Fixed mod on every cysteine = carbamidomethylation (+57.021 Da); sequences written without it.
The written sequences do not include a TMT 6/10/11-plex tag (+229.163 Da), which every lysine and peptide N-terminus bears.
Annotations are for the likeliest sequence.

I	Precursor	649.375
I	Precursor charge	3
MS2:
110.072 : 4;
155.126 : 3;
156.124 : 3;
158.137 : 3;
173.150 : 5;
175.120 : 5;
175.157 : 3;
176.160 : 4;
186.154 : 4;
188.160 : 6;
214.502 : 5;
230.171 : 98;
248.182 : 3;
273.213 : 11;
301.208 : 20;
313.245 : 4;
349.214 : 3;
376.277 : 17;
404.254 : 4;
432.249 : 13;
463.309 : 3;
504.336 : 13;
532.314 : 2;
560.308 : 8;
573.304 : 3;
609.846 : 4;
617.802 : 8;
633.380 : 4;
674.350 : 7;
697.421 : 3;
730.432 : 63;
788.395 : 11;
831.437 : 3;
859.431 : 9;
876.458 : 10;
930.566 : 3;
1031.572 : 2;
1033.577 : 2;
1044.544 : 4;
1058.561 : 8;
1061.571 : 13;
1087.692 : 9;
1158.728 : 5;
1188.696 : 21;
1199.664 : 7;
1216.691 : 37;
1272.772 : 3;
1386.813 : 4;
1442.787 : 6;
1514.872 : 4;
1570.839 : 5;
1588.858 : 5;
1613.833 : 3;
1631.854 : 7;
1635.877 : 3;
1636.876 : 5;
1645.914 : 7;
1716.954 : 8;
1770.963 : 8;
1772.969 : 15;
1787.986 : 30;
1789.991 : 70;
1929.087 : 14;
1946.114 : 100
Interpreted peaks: {"376.277": "y1", "504.336": "y2", "633.380": "y3", "730.432": "y4", "1087.692": "y5", "1158.728": "y6", "1272.772": "y7", "1386.813": "y8", "1514.872": "y9", "1645.914": "y10", "301.208": "b1", "432.249": "b2", "560.308": "b3", "674.350": "b4", "788.395": "b5", "859.431": "b6", "1216.691": "b7", "1442.787": "b9", "1570.839": "b10", "1199.664": "b7-NH3", "273.213": "a1", "404.254": "a2", "532.314": "a3", "831.437": "a6", "1188.696": "a7", "1946.114": "prec", "230.171": "whole tag"}
Match: AMQNNAKPEQK
ID confidence: 99%
Theoretical neutral mass: 1945.1024 Da
Share of listed intensity explained: 63%
Cleavages seen: 10 of 10
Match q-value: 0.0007
Protein: Proteasomal ubiquitin receptor ADRM1 (ADRM1, Q16186)
Location: 380-390

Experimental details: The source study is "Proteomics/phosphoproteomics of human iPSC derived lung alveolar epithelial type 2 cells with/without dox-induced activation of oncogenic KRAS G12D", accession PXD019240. organism=Homo sapiens. Recorded for this sample: strain: iPSC line with NKX2-1 GFP and SFTPC tdTomato reporters; material: iPSC-derived alveolar epithelial type 2 cells; genotype: doxycycline-inducible KRAS G12D in AAVS1; extract: whole proteome; tmt mix: doxycycline vs vehicle. The peptides come from proteins digested with trypsin. The instrument in this experiment was Q Exactive HF-X. Fragment m/z values are singly charged equivalents where a charge could be assigned, and as recorded otherwise.